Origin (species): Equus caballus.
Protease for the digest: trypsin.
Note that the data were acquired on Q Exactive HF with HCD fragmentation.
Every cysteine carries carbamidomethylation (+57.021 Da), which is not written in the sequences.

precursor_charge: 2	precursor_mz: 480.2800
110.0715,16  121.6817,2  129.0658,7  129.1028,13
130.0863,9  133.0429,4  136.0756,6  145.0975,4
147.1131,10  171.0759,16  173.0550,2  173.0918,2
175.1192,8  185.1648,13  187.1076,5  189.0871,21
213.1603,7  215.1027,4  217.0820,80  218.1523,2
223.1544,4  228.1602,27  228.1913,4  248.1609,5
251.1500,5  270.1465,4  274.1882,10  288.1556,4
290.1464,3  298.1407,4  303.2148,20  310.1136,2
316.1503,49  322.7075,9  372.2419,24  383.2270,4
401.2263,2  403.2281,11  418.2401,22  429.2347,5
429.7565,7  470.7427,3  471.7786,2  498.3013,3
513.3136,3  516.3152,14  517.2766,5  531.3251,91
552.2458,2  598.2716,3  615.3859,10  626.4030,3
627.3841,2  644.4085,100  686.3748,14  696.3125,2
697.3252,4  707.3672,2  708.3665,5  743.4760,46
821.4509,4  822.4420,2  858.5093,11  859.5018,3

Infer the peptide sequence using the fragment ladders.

Precursor (2+) at m/z 480.2800: neutral mass 958.545 Da.

y ions in order from the C-terminus, measured from water plus a proton (19.018):
y1 147.1131: +128.0953 = K
y2 303.2148: +156.1017 = R
y3 418.2401: +115.0253 = D
y4 531.3251: +113.0850 = L/I
y5 644.4085: +113.0834 = L/I
y6 743.4760: +99.0675 = V
y7 858.5093: +115.0333 = D
Step from the final y ion to the whole peptide (MH+): 101.04 = T

b ladder, read from the N-terminal end, beginning with a proton (1.007):
b2 217.0820: +216.0747 = a gap consistent with D + T, or E + S
b3 316.1503: +99.0683 = V
b4 429.2347: +113.0844 = L/I

The spectrum is assigned to TDVIIDRK, calculated mass 958.545 Da. Caveat: nothing in these steps tells L from I.

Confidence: 99%
Peak labels: 129.1028 [y(1)-H2O], 130.0863 [y(1)-NH3], 147.1131 [y(1)], 185.1648 [internal VI-CO], 187.1076 [internal DV-CO], 189.0871 [a(2)], 213.1603 [internal VI], 215.1027 [internal DV], 217.0820 [b(2)], 288.1556 [a(3)], 298.1407 [b(3)-H2O], 303.2148 [y(2)], 316.1503 [b(3)], 322.7075 [y(5)^2], 372.2419 [y(6)^2], 418.2401 [y(3)], 429.2347 [b(4)], 429.7565 [y(7)^2], 498.3013 [internal IIDR], 513.3136 [y(4)-H2O], 531.3251 [y(4)], 626.4030 [y(5)-H2O], 627.3841 [y(5)-NH3], 644.4085 [y(5)], 743.4760 [y(6)], 858.5093 [y(7)]